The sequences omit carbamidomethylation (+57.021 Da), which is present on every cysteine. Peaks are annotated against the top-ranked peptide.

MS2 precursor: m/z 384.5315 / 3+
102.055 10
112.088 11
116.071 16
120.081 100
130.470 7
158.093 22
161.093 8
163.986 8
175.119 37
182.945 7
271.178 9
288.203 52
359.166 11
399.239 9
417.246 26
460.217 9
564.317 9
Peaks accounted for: 102.06 E immonium, 112.09 R-NH3 immonium, 120.08 F immonium, 158.09 y1-NH3, 161.09 a2, 175.12 y1, 271.18 y2-NH3, 288.20 y2, 359.17 b6-H2O^2+, 399.24 y3-H2O, 417.25 y3, 460.22 b4, 564.32 y4
Best match: TSRDQFEIR 99%
Modifications: none
Chemical formula: C48H78N16O17
Theoretical neutral mass: 1150.5731 Da
Mass error: -0.4 ppm
Matched intensity: 89%
Cleavages seen: 5 of 8
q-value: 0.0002
Protein's organism: Cupriavidus necator

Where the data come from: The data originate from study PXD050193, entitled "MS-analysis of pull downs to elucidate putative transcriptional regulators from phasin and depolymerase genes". Sample: Cupriavidus necator H16. Promoter pull-down assays with crude protein extracts of a Ralstonia eutropha (Cupriavidus necator) H16-derived PHA copolymer-producing strain were used to find putative transcriptional regulators of the phasin gene phaP1 and the depolymerase genes phaZ3 and phaZ5. Extracts came from the growth phase (24 h, basal PHA) and the PHA-accumulation phase (72 h) on canola oil. Sample details: strain: Re2058/pCB113 (derived from H16); material: promoter pull-down eluate from crude protein extract; medium: mineral salts medium with canola oil and urea; treatment: promoter DNA pull-down. The protease used was trypsin. For these measurements the instrument was Q Exactive HF. Charge deconvolution was applied to those fragments whose charge was readable.